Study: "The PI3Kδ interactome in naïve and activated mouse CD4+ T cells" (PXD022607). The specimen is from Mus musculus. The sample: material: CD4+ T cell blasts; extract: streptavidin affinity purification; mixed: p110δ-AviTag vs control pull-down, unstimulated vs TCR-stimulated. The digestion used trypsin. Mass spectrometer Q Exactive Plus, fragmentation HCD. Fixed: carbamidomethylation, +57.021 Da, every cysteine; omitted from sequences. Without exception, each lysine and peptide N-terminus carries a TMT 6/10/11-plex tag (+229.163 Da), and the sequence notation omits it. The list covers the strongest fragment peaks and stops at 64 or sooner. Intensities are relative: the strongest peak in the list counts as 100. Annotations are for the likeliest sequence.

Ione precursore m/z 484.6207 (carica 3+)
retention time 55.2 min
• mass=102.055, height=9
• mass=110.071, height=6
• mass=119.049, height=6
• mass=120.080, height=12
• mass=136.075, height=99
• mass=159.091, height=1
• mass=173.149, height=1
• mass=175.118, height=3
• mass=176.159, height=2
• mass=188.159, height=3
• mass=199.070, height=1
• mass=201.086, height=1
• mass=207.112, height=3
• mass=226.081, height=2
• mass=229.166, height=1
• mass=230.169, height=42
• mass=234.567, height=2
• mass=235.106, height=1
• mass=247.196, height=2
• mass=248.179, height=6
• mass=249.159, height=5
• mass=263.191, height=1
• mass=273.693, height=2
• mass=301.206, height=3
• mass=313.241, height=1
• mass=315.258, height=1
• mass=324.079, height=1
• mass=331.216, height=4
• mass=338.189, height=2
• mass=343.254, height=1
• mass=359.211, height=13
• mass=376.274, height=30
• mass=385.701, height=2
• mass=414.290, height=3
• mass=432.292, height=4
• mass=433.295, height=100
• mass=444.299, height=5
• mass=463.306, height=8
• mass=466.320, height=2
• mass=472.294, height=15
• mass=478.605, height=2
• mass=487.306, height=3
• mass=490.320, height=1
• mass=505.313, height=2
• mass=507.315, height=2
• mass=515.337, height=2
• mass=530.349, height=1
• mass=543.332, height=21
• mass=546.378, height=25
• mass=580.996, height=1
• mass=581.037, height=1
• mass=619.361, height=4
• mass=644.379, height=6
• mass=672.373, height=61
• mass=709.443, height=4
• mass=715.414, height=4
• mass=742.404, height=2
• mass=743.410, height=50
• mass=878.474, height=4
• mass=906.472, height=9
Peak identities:
376.274: y1+ +K
433.295: y2+ +G
546.378: y3+ +L
273.693: y3++
709.443: y4+ +Y
359.211: b1+ +E
472.294: b2+ +I
543.332: b3+ +A
672.373: b4+ +E
743.410: b5+ +A
906.472: b6+ +Y
331.216: a1+
444.299: a2+
515.337: a3+
644.379: a4+
715.414: a5+
878.474: a6+
201.086: internal-AE
207.112: internal-AY-CO
235.106: internal-AY
102.055: imm(E)
136.075: imm(Y)
230.169: whole tag
Suggested sequence: EIAEAYLGK (secure, 99%)
Theoretical neutral mass: 1450.8437 Da
Error: -2.4 ppm
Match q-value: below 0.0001
Protein match: Heat shock cognate 71 kDa protein (Hspa8, P63017)
Taxon: Mus musculus
Measured neutral mass: 1450.840 Da
Stretches of unproven order: none